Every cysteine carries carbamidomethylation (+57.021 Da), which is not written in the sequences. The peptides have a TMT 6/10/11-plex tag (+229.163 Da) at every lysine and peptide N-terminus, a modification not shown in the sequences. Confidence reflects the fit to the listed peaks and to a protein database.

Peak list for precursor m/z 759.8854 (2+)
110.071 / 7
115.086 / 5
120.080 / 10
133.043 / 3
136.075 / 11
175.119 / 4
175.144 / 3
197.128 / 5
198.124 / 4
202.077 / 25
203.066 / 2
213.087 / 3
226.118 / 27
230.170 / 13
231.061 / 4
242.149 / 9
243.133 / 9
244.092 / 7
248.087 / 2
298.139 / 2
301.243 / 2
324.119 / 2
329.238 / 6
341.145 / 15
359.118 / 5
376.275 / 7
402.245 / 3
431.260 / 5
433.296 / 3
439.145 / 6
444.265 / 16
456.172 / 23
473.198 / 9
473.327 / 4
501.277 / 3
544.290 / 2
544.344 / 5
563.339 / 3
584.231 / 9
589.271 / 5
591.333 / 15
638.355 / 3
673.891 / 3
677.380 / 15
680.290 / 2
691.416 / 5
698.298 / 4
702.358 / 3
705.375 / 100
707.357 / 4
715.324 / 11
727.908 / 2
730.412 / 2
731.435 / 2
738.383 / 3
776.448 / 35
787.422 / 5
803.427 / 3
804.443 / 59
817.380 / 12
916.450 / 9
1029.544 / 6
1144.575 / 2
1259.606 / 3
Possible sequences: {"VDFNVPQDDQL": "99%"}
Molecular formula: C64[13C]4H104N15[15N]O23
Calculated monoisotopic mass: 1517.7565 Da
Precursor mass error: -0.2 ppm
Termini: one end was not made by the enzyme
Residues the ladder does not order: P6-D8, Q10-L11
Labelled peaks: 120.080 Imm-F; 197.128 int. VP; 198.124 int. PQ-CO; 203.066 int. DD-CO; 226.118 int. PQ; 230.170 whole tag; 231.061 int. DD; 242.149 y2-H2O; 243.133 y2-NH3; 244.092 int. QD; 301.243 a1; 329.238 b1; 341.145 int. PQD; 359.118 int. QDD; 444.265 b2; 456.172 int. PQDD; 563.339 a3; 584.231 int. PQDDQ; 591.333 b3; 677.380 a4; 698.298 y6-NH3; 705.375 b4; 715.324 y6; 776.448 a5; 787.422 b5-NH3; 804.443 b5; 1144.575 b8; 1259.606 b9

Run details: Material from Chryseobacterium sp. P567 was analysed. The sample: strain: WX1; material: cells; time: 24 h; medium: doxycycline degradation medium. The enzyme used for digestion was trypsin. Fragment spectra were generated by HCD and measured on Orbitrap Exploris 480.